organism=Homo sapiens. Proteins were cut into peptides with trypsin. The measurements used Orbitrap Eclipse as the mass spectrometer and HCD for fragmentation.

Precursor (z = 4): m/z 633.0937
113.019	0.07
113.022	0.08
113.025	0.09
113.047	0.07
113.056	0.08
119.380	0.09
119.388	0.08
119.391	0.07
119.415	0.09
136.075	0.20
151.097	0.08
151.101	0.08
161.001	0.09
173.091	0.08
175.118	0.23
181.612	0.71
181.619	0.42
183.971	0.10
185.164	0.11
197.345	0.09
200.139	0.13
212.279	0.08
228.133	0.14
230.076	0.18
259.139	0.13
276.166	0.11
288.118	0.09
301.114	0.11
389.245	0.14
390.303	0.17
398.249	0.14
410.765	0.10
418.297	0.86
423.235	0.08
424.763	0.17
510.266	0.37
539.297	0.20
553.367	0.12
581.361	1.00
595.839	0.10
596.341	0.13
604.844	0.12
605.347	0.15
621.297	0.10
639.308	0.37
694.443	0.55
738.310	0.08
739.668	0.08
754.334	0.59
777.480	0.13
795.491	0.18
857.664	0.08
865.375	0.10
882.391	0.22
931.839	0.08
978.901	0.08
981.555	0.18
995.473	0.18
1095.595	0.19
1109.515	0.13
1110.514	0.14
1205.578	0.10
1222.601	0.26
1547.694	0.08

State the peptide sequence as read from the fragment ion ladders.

Charge 4+ and m/z 633.0937 put the neutral mass of the precursor at 2528.346 Da.

y series | from C-terminus | start H2O + H+ (19.018):
y1 175.118: +156.100 = R
y2 276.166: +101.048 = T
y3 423.235: +147.069 = F
y4 510.266: +87.031 = S
y5 639.308: +129.042 = E
y6 754.334: +115.026 = D
y7 882.391: +128.057 = Q
y8 995.473: +113.082 = L/I
y9 1109.515: +114.042 = N
y10 1222.601: +113.086 = L/I
Gap from the last y ion to MH+: 1306.75 = an unread stretch

From a start of one proton (1.007), the b ions read from the N-terminal end:
b1 418.297: +417.290 = L/I with the terminal +304.21
b2 581.361: +163.064 = Y
b3 694.443: +113.082 = L/I
b4 795.491: +101.048 = T
b(n) 981.555: +186.064 = maybe W, or A + D, or E + G; order not shown
b(n) 1095.595: +114.040 = N

Across the two ladders, b 1095.595 to the complement of y 1222.601: 212.16 = maybe L/I + V; order not shown

Result: [+304.2071]-LYLT[186.064]N[212.16]LNLQDESFTR, incomplete where a mass is shown. L is written for L/I.

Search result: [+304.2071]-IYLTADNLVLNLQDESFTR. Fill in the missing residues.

186.064 Da is AD, whose residues add up to 186.064.
212.16 Da is LV, whose residues add up to 212.152.
The whole peptide comes to 2528.345 Da, against 2528.346 measured.

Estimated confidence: 99%
Fragment matches:
mz,ion
136.08,imm(Y)
173.09,internal-TA
175.12,y1
200.14,internal-NL-CO
228.13,internal-NL
230.08,internal-DN
259.14,y2-NH3
276.17,y2
288.12,internal-TAD
301.11,internal-ADN
390.30,a1
418.30,b1
423.24,y3
510.27,y4
553.37,a2
581.36,b2
621.30,y5-H2O
639.31,y5
694.44,b3
754.33,y6
777.48,b4-H2O
795.49,b4
882.39,y7
981.56,b6
995.47,y8
1095.60,b7
1109.52,y9
1110.51,y9 isotope
1205.58,y10-NH3
1222.60,y10